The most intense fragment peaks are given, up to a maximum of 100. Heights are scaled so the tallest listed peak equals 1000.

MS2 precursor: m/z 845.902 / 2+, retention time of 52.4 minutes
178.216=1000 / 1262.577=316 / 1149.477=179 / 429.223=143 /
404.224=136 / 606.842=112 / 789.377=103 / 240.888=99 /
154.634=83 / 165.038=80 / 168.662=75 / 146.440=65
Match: K[+114.0429]WLC[+57.0215]NDQIDAGTR
Conf.: 90%
Mods: a diglycine remnant of ubiquitin on K1 and carbamidomethylation on C4 | Molecular formula: C70H111N23O24S | Calculated mass: 1689.7893 Da | Intensity explained: 32% | Cleavages seen: 3 of 12 | Organism: Homo sapiens | Measured neutral mass: 1689.789 Da | Order not fixed by the main ion series: K1-W2, C4-D9, A10-R13
Ions assigned: 404.22 -> y4 | 429.22 -> b2 | 1149.48 -> y10 | 1262.58 -> y11

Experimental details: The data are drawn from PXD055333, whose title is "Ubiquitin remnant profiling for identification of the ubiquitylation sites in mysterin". Sampled organism(s): Homo sapiens. Sample details: strain: HEK293T; material: cells; genotype: mysterin RING finger mutant (H4014N) overexpression; extract: K-ε-GG ubiquitin remnant peptide enrichment. The sample was digested using trypsin. Acquired on Orbitrap Fusion Lumos with HCD.